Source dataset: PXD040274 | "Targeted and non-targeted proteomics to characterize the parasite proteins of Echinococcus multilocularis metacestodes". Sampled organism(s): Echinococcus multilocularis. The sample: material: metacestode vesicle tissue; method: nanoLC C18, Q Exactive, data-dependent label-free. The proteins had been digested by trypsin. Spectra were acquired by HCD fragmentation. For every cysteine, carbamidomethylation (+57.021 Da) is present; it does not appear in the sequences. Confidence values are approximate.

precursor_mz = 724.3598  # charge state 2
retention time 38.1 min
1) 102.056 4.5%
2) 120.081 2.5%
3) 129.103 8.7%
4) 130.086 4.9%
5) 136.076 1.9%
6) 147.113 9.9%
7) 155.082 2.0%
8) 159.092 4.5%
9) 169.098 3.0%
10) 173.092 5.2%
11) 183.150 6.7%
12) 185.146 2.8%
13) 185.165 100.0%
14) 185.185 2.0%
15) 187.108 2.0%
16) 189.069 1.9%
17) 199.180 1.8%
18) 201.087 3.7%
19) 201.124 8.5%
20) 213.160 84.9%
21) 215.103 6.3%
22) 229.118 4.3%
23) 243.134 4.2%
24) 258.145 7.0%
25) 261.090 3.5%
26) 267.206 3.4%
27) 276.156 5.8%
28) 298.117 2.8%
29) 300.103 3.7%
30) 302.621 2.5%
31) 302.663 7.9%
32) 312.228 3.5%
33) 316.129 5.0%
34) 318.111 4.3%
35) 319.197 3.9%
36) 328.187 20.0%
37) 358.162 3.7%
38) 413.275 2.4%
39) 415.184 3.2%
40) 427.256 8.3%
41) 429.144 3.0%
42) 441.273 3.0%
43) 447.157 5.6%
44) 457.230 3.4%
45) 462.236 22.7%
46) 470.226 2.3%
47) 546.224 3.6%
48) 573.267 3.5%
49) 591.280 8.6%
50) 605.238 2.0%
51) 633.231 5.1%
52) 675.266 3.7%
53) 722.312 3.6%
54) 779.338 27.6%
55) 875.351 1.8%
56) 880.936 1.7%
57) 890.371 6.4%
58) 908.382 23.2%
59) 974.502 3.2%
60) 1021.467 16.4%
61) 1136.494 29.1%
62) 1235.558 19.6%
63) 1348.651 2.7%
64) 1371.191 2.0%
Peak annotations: y1 +K 147.113 | y2 +E 276.156 | y3 +W 462.236 | y4 +E 591.280 | y5 +M 722.312 | y6 +G 779.338 | y7 +E 908.382 | y8 +I 1021.467 | y9 +D 1136.494 | y10 +V 1235.558 | y11 +L 1348.651 | b2 +VL 213.160 | b3 +V 312.228 | b4 +D 427.256 | y1-H2O 129.103 | y1-NH3 130.086 | y2-H2O 258.145 | y4-H2O 573.267 | y7-H2O 890.371 | a2 185.165 | internal VD-CO 187.108 | internal GM 189.069 | internal DI-CO 201.124 | internal VD 215.103 | internal DI 229.118 | internal IE 243.134 | internal ME 261.090 | internal EW-H2O 298.117 | internal EGM-H2O 300.103 | internal EW 316.129 | internal EGM 318.111 | internal LVD 328.187 | internal DIE 358.162 | internal DIEG 415.184 | internal LVDI 441.273 | internal EGME 447.157 | internal VDIE 457.230 | imm(E) 102.056 | imm(W) 159.092
Candidate: VLVDIEGMEWEK [secure]
Modifications: none
Mass error: -1.0 ppm
Share of listed intensity explained: 86%
Cleavages seen: 11 of 11
From protein: Alpha-1,4 glucan phosphorylase (EmuJ_000501600, A0A068Y3L6)
Order taken from the database: none